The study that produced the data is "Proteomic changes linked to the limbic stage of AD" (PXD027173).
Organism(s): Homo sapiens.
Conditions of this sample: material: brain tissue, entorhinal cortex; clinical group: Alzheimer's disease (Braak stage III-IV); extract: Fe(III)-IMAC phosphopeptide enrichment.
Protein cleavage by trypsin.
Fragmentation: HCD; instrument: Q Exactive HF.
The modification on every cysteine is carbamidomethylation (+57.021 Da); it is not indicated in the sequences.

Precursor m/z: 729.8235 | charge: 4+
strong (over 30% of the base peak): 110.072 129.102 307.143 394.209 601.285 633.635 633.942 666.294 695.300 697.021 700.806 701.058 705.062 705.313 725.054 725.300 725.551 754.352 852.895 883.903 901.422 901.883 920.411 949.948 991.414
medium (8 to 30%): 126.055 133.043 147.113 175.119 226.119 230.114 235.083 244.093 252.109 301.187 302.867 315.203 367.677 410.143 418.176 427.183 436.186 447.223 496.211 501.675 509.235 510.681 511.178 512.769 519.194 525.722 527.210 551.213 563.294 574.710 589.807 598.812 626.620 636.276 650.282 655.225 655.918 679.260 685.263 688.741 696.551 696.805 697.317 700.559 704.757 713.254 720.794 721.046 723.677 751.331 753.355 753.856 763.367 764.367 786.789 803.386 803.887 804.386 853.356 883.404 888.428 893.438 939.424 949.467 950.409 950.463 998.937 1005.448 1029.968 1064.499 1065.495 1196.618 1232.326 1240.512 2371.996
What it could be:
1. PQPAPADGADPPPAEEPEARPDGEGS(+79.97)PGK [0.90]
Mods: phosphorylation on S26; Molecular formula: C120H183N34O49P; Protein match: Breakpoint cluster region protein (BCR, P11274); Organism: Homo sapiens
Labelled peaks: 129.102 = y1-H2O, 147.113 = y1, 226.119 = b2, 244.093 = int. ADG, 301.187 = y3, 394.209 = b4, 427.183 = y12 3+, 509.235 = int. PAPADG, 527.210 = int. PADGAD, 633.942 = y18 3+, 666.294 = y19 3+, 852.895 = y17-H3PO4 2+, 853.356 = y16 2+, 901.422 = y18-H3PO4 2+, 901.883 = y17 2+, 920.411 = b10, 949.948 = y19-H3PO4 2+, 950.409 = y18 2+, 998.937 = y19 2+